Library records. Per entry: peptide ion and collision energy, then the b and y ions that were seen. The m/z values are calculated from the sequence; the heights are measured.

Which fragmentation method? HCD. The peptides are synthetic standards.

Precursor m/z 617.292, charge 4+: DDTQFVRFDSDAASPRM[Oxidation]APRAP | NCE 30
802.88	9 y(15) 2+
784.37	7 b(21) 3+
746.04	53 y(20) 3+
729.34	16 y(14) 2+
712.35	54 y(19) 3+
671.83	23 y(13) 2+
669.67	100 y(18) 3+
628.31	12 y(12) 2+
620.64	38 y(17) 3+
607.24	4 b(5)
587.62	36 y(16) 3+
570.80	32 y(11) 2+
535.28	9 y(10) 2+
499.76	7 y(9) 2+
460.17	3 b(4)
456.25	3 y(8) 2+
440.26	2 y(4)
419.21	3 y(12) 3+
332.11	7 b(3)
231.06	23 b(2)
187.11	8 y(2)
116.07	3 y(1)

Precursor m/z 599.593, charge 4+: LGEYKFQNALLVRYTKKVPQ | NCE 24
1051.52	2 b(9)
967.07	2 y(16) 2+
903.03	9 y(15) 2+
829.49	5 y(14) 2+
765.46	5 y(13) 2+
761.43	100 y(19) 3+
750.43	4 b(19) 3+
742.42	16 y(18) 3+
738.38	2 b(6)
718.08	8 b(18) 3+
708.44	5 y(12) 2+
699.41	22 y(17) 3+
672.92	12 y(11) 2+
645.05	9 y(16) 3+
616.38	11 y(10) 2+
591.31	4 b(5)
582.81	2 b(10) 2+
559.84	4 y(9) 2+
526.26	3 b(9) 2+
490.75	2 b(8) 2+
343.20	3 y(3)
300.16	4 b(3)
244.13	37 y(2)
171.11	11 b(2)
147.08	19 y(1)

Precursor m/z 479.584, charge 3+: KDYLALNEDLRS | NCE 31
846.43	6 y(7)
818.44	4 b(7)
733.35	69 y(6)
704.40	21 b(6)
619.30	44 y(5)
591.31	100 b(5)
520.28	34 b(4)
490.26	50 y(4)
423.72	1 y(7) 2+
407.19	16 b(3)
375.24	92 y(3)
367.18	2 y(6) 2+
262.15	16 y(2)
244.13	19 b(2)
106.05	4 y(1)

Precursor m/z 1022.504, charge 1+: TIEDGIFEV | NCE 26
905.43	41 b(8)
808.37	21 y(7)
776.38	39 b(7)
679.33	11 y(6)
629.31	100 b(6)
564.30	5 y(5)
516.23	85 b(5)
459.21	17 b(4)
394.20	36 y(3)
344.18	13 b(3)
247.13	7 y(2)
215.14	15 b(2)

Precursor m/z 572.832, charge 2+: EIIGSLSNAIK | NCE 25
902.53	64 y(9)
789.45	100 y(8)
732.43	22 y(7)
645.39	18 y(6)
532.31	20 y(5)
508.31	1 y(10) 2+
500.27	1 b(5)
451.77	33 y(9) 2+
445.28	4 y(4)
413.24	2 b(4)
395.23	6 y(8) 2+
356.22	6 b(3)
331.23	2 y(3)
260.20	3 y(2)
243.13	49 b(2)
147.11	7 y(1)